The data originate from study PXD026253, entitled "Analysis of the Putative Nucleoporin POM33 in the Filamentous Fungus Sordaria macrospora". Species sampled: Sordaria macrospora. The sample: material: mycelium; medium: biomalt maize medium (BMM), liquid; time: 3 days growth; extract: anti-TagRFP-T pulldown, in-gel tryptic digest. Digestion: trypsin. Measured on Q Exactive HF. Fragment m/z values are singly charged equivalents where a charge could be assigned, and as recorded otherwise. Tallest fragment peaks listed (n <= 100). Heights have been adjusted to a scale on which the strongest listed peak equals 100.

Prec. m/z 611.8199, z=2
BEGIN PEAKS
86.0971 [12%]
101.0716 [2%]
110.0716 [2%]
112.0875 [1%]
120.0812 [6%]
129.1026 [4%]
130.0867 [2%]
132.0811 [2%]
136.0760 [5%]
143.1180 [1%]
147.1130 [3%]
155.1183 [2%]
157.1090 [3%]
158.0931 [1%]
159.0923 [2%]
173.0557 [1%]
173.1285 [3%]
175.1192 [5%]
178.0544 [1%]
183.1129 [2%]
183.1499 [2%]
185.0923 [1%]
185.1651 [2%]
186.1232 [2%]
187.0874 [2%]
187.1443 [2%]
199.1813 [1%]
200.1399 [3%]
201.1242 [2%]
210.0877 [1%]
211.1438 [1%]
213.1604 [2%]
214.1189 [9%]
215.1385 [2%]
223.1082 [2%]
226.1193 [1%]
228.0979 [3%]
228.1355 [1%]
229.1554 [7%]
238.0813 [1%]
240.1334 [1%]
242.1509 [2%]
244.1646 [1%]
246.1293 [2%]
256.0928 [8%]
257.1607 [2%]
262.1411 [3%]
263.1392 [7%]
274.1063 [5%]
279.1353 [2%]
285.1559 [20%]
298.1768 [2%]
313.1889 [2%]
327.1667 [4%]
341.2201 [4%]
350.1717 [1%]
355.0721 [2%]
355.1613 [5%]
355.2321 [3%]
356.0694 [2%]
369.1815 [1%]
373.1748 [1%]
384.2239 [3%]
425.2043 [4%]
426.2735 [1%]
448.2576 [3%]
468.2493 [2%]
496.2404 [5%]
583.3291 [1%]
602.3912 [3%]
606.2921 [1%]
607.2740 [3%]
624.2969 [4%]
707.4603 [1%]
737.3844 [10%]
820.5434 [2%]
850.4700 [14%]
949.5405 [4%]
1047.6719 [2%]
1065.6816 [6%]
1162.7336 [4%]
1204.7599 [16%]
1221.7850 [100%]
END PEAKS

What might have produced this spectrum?
DGTVLLQAYDK [99%]

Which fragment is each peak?
147.1130 -> y(1) | 262.1411 -> y(2) | 425.2043 -> y(3) | 496.2404 -> y(4) | 624.2969 -> y(5) | 737.3844 -> y(6) | 850.4700 -> y(7) | 949.5405 -> y(8) | 173.0557 -> b(2) | 274.1063 -> b(3) | 373.1748 -> b(4) | 129.1026 -> y(1)-H2O | 130.0867 -> y(1)-NH3 | 606.2921 -> y(5)-H2O | 607.2740 -> y(5)-NH3 | 256.0928 -> b(3)-H2O | 355.1613 -> b(4)-H2O | 468.2493 -> b(5)-H2O | 313.1889 -> int(LQA) | 355.2321 -> int(LLQ) | 426.2735 -> int(LLQA) | 86.0971 -> immonium L/I | 101.0716 -> immonium Q | 136.0760 -> immonium Y